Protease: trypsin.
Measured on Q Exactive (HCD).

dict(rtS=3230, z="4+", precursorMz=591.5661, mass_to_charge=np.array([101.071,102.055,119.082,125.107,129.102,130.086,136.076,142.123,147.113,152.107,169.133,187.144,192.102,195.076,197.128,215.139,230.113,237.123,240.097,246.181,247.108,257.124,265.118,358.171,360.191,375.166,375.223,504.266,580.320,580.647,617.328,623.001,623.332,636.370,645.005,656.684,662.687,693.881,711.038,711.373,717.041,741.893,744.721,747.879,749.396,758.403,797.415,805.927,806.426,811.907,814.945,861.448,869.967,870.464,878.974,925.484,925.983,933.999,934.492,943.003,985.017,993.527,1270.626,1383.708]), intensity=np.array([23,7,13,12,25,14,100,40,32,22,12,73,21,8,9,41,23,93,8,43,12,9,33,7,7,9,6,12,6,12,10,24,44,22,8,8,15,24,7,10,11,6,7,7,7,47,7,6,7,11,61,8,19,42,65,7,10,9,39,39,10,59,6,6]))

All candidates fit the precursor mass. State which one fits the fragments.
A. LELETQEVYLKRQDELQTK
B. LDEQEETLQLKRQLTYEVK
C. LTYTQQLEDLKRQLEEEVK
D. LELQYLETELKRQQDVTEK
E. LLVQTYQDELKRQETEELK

C.

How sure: 99%
Peak identities: 101.071 immonium Q, 102.055 immonium E, 129.102 y1-H2O, 130.086 y1-NH3, 136.076 immonium Y, 147.113 y1, 187.144 a2, 197.128 b2-H2O, 215.139 b2, 230.113 internal TQ, 237.123 internal TY-CO, 246.181 y2, 247.108 internal TY-H2O, 257.124 internal QQ, 265.118 internal TY, 358.171 internal TQQ, 360.191 b3-H2O, 375.223 y3, 504.266 y4, 636.370 y10²⁺, 662.687 y16³⁺, 693.881 y11²⁺, 717.041 y17³⁺, 749.396 y12-H2O²⁺, 758.403 y12²⁺, 806.426 y13-NH3²⁺, 814.945 y13²⁺, 869.967 y14-H2O²⁺, 870.464 y14-NH3²⁺, 878.974 y14²⁺, 933.999 y15-H2O²⁺, 934.492 y15-NH3²⁺, 943.003 y15²⁺, 985.017 y16-NH3²⁺, 993.527 y16²⁺